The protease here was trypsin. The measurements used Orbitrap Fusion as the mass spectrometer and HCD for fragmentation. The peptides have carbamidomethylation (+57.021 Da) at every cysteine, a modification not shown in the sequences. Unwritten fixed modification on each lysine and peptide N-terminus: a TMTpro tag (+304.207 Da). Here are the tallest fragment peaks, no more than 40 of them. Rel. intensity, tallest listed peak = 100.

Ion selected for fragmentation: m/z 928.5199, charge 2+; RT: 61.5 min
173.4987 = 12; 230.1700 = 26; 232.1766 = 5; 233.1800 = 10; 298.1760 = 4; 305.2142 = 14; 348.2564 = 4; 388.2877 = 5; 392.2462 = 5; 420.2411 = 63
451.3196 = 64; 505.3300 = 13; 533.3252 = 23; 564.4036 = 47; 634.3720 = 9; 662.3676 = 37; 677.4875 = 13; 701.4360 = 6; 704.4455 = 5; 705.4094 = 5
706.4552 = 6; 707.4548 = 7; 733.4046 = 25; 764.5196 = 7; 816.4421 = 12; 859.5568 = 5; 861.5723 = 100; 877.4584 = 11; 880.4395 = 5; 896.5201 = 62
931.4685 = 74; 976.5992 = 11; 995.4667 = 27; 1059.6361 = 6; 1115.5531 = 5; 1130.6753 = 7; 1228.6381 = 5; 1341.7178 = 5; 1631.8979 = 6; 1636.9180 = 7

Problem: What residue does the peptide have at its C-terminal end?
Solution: Lysine, i.e. K.

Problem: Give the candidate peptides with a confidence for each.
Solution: DIEAM[+15.9949]DPSILK
Probability: 0.99

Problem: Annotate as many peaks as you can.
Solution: PSI internal = 298.18 | cleaved tag = 305.21 | a1 = 392.25 | b1 = 420.24 | y1 = 451.32 | a2 = 505.33 | b2 = 533.33 | y2 = 564.40 | a3 = 634.37 | b3 = 662.37 | y3 = 677.49 | a4 = 705.41 | b4 = 733.40 | y4 = 764.52 | b5-CH4SO = 816.44 | y5 = 861.57 | b5 = 880.44 | prec-CH4SO²⁺ = 896.52 | b6-CH4SO = 931.47 | y6 = 976.60 | b6 = 995.47 | y7-CH4SO = 1059.64 | b8-CH4SO = 1115.55 | y8-CH4SO = 1130.68 | b9-CH4SO = 1228.64 | b10-CH4SO = 1341.72

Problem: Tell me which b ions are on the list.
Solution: b1, b2, b3, b4, b5 and b6.

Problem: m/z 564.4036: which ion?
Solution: The peak at m/z 564.4036 is the ion y2, which here means the last 2 residues (LK), charge 1+.

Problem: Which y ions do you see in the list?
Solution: y1, y2, y3, y4, y5 and y6.